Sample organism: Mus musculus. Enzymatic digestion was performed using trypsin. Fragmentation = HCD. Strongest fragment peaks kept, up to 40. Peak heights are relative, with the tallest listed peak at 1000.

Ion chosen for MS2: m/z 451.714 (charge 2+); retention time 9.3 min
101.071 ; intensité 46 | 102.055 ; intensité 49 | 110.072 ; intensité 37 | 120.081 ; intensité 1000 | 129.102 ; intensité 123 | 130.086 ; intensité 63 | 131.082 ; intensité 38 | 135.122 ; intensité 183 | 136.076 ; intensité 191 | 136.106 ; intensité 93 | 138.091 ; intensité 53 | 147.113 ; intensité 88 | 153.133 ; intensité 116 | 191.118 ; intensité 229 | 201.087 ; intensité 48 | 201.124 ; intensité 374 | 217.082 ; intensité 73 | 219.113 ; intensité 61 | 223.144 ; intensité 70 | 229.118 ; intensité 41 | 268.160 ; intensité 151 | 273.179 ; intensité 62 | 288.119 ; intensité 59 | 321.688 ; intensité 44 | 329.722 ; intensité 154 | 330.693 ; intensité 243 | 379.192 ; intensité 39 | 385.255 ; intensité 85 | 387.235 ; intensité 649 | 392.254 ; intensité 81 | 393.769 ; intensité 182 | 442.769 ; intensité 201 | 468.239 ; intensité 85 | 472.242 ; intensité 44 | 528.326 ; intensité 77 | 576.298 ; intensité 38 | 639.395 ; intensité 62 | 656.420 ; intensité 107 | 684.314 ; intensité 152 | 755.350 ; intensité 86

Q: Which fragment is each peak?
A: y1 = 153.133, y2 = 268.160, y4 = 468.239, y6 = 684.314, y7 = 755.350, b2 = 219.113, y1-H2O = 135.122, y1-NH3 = 136.106, y3-H2O = 379.192, a2 = 191.118, internal ASE = 288.119, E immonium = 102.055, F immonium = 120.081

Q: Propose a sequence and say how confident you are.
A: FASEAEDK(+6.02)
Est. probability: 99%
Other possibilities: none close

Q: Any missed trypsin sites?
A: No missed sites.

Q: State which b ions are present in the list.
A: b2.

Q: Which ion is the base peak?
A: m/z 120.081 is F immonium: the immonium ion of phenylalanine.

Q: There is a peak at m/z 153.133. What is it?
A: You are looking at y1 at m/z 153.133, which corresponds to the last residue (K), charge 1+.